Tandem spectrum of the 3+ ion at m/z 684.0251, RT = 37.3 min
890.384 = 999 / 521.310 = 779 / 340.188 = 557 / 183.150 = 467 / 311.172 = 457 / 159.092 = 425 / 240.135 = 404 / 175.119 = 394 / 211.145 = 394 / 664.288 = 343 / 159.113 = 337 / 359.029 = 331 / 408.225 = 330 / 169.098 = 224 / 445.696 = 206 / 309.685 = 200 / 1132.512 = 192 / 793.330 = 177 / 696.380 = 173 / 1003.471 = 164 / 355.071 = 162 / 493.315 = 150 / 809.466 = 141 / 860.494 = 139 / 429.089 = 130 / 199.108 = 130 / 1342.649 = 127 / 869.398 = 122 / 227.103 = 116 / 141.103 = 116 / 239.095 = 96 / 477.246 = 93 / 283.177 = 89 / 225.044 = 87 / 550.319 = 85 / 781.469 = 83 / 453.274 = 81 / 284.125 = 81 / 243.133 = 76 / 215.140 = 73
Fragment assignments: [(159.09, "imm W"), (159.11, "a2"), (169.10, "b2-H2O"), (175.12, "y1"), (183.15, "internal-PI-CO"), (199.11, "internal-PE-CO"), (211.15, "internal-PI"), (215.14, "internal-IE-CO"), (227.10, "internal-PE"), (240.14, "internal-PAA"), (243.13, "internal-IE"), (284.13, "internal-PEG"), (311.17, "internal-PAAA"), (340.19, "internal-PIE"), (408.23, "b5-H2O"), (445.70, "y7²⁺"), (453.27, "internal-IPIE"), (521.31, "internal-PAAAPI"), (664.29, "y5"), (793.33, "y6"), (890.38, "y7"), (1003.47, "y8"), (1132.51, "y9"), (1342.65, "y11")]
Leading candidate: SVPAAAPIPIELPEGMWDR isolated at M+1
Match probability: 0.90
Modifications: none | Elemental formula: C93H145N23O27S | Calculated mass: 2048.0401 Da | Bond coverage: 7 of 18 | Order not fixed by the main ion series: S1-I8, P9-I10, G15-D18

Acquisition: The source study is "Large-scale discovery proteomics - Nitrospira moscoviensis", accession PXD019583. The specimen is from Nitrospira moscoviensis. Conditions of this sample: strain: M-1; genome: NZ_CP011801.1; material: cells; medium: NOB mineral salts medium with nitrite; setting: membrane bioreactor, steady state; extract: membrane protein fraction (DDM solubilised). Protease for the digest: trypsin. Tandem mass spectra were obtained on Q Exactive.